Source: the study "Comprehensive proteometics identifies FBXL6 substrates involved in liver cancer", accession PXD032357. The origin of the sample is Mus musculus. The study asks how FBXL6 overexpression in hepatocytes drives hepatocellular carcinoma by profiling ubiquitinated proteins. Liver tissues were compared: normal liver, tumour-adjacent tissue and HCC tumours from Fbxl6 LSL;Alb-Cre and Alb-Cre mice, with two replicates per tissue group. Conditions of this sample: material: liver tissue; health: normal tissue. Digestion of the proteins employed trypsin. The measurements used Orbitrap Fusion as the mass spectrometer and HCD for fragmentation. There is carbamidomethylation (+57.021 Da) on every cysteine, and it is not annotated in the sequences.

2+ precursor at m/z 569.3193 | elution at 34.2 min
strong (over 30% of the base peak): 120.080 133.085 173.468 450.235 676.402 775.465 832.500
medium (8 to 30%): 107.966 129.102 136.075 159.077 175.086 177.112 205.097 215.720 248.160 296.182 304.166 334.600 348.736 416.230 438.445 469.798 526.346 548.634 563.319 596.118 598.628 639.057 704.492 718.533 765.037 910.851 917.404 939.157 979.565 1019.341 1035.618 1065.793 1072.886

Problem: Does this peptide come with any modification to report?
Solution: Yes. To report: oxidation on W8.

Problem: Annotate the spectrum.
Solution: 248.16 (y2) | 450.24 (y3) | 563.32 (y4) | 676.40 (y5) | 775.47 (y6) | 832.50 (y7) | 979.57 (y8) | 159.08 (b2) | 129.10 (y1-H2O) | 304.17 (internal FGV) | 120.08 (immonium F)

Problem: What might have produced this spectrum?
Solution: GTFGVLLW[+15.9949]TK, probability 90%